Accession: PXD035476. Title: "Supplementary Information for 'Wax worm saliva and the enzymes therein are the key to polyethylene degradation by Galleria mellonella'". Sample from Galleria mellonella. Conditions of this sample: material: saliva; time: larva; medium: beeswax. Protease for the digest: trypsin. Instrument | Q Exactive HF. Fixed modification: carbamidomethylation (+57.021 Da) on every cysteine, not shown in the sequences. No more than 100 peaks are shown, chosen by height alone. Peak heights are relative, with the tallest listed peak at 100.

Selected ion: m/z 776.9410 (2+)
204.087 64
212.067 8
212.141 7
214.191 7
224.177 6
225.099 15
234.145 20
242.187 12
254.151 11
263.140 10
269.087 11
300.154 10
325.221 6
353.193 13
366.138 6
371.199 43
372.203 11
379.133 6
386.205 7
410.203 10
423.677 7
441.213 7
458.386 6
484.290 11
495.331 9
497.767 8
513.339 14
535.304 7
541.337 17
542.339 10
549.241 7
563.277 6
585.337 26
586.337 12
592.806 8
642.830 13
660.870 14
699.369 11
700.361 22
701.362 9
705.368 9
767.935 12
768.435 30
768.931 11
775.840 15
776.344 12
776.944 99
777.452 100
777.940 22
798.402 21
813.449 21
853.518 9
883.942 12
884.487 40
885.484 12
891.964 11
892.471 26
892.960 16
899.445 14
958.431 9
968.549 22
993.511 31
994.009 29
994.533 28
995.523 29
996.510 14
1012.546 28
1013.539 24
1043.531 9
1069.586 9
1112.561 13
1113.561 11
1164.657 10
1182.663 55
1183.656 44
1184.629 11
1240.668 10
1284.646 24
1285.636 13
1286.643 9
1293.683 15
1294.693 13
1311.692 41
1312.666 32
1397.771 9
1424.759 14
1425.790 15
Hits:
* KIEGIQALDTLHSK: 0.99
Modified residues: none
Chemical formula: C68H117N19O22
Precursor error: +3.5 ppm
Backbone bonds with an ion: 10 of 13
Species: Galleria mellonella
Assignments: 214.191 -> a2 | 224.177 -> b2-H2O | 225.099 -> internal HS | 234.145 -> y2 | 242.187 -> b2 | 300.154 -> internal IEG | 353.193 -> y3-H2O | 371.199 -> y3 | 372.203 -> y3 isotope | 484.290 -> y4 | 497.767 -> y9-H2O++ | 513.339 -> a5 | 535.304 -> b10++ | 541.337 -> b5 | 542.339 -> b5 isotope | 585.337 -> y5 | 586.337 -> y5 isotope | 700.361 -> y6 | 701.362 -> y6 isotope | 767.935 -> prec-H2O++ | 768.435 -> prec-NH3++ | 768.931 -> prec-NH3++ isotope | 776.944 -> prec++ | 777.452 -> prec++ isotope | 813.449 -> y7 | 853.518 -> b8 | 884.487 -> y8 | 885.484 -> y8 isotope | 968.549 -> b9 | 994.533 -> y9-H2O | 995.523 -> y9-NH3 | 1012.546 -> y9 | 1069.586 -> b10 | 1164.657 -> b11-H2O | 1182.663 -> b11 | 1293.683 -> y12-H2O | 1294.693 -> y12-H2O isotope | 1311.692 -> y12 | 1424.759 -> y13